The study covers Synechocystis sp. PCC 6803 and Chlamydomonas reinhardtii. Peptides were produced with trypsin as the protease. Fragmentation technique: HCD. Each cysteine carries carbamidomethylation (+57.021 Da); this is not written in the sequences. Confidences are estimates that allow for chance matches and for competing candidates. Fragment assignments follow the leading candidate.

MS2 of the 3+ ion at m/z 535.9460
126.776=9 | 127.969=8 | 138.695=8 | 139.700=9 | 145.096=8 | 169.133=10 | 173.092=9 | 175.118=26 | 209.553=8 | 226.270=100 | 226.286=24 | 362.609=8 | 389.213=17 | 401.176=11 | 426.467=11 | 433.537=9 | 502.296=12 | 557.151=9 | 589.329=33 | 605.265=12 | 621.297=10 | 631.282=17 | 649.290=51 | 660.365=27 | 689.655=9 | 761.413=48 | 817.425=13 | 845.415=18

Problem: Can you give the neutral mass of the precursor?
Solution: The value is 1604.816 Da, the product of (m/z − 1.00728) and 3.

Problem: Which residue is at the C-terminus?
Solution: Arginine, i.e. R.

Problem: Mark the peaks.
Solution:
ion	m/z
y1 +R	175.118
y3 +VD	389.213
y4 +I	502.296
y5 +S	589.329
y6 +A	660.365
y7 +T	761.413
b3 +ERD	401.176
b5 +FT	649.290
b7 +PV	845.415
b5-H2O	631.282
a5	621.297
int. TA-CO	145.096
int. TA	173.092

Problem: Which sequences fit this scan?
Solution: ERDFTPVTASIVDR
How sure: 0.99

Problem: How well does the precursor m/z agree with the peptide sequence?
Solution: We calculate m/z 535.9459, so the error is +0.2 ppm.

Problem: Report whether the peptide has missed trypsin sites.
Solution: Uncut after R2; total 1.

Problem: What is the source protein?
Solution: Light-independent protochlorophyllide reductase subunit B (chlB, P36437, Chlamydomonas reinhardtii), residues 49 to 62.

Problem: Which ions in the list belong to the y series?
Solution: y1, y3, y4, y5, y6 and y7.